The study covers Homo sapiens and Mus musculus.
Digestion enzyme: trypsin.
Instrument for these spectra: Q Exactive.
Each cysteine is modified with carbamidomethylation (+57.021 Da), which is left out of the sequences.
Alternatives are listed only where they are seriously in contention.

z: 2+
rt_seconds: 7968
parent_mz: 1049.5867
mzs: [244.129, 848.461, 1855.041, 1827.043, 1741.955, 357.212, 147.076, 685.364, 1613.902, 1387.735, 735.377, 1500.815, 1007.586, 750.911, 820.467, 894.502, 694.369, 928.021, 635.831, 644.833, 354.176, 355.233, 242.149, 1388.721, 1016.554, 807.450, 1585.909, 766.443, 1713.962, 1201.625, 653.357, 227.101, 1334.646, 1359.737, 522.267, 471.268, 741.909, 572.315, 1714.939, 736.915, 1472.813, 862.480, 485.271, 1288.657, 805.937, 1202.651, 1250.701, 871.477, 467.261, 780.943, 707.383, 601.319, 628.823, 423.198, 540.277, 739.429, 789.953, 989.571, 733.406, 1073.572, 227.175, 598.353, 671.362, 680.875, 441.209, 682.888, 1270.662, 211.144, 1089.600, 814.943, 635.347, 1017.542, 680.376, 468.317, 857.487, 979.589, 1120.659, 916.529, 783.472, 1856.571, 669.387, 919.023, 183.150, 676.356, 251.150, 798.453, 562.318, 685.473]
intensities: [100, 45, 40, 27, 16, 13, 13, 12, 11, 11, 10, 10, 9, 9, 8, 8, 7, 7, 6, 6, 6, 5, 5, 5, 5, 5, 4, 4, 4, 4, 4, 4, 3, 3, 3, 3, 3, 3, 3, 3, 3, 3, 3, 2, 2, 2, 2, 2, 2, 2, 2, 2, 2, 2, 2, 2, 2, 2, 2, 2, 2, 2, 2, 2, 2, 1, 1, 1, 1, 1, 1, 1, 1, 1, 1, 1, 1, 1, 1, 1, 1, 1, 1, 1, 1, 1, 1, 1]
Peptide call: SRNITYLPAGQSVLLQLPQ
Estimated confidence: 60%
Competing matches: SNRITYLPAGQSVLLQLPQ, 40%
The peaks leave doubt about the order of one residue pair.
Observed mass: 2097.159 Da
Peaks accounted for (top candidate): 147.08 y1, 244.13 y2, 357.21 y3, 485.27 y4, 598.35 y5, 1250.70 y12, 471.27 b4, 572.32 b5, 735.38 b6, 848.46 b7, 1016.55 b9, 1073.57 b10, 1201.63 b11, 601.32 b11^2, 1288.66 b12, 644.83 b12^2, 1387.74 b13, 694.37 b13^2, 1500.82 b14, 750.91 b14^2, 1613.90 b15, 807.45 b15^2, 1741.96 b16, 871.48 b16^2, 1855.04 b17, 928.02 b17^2, 227.10 y2-NH3, 467.26 y4-H2O, 1007.59 y9-H2O, 1270.66 b12-H2O, 635.83 b12-H2O^2, 685.36 b13-H2O^2, 741.91 b14-H2O^2, 798.45 b15-H2O^2, 862.48 b16-H2O^2, 919.02 b17-H2O^2, 707.38 a6, 820.47 a7, 1359.74 a13, 1472.81 a14, 1585.91 a15, 1713.96 a16, 1827.04 a17, 183.15 internal LP-CO, 211.14 internal LP, 227.18 internal LL, 242.15 internal LQ, 354.18 internal PAGQ, 355.23 internal LLQ, 441.21 internal PAGQS, 468.32 internal LLQL, 540.28 internal PAGQSV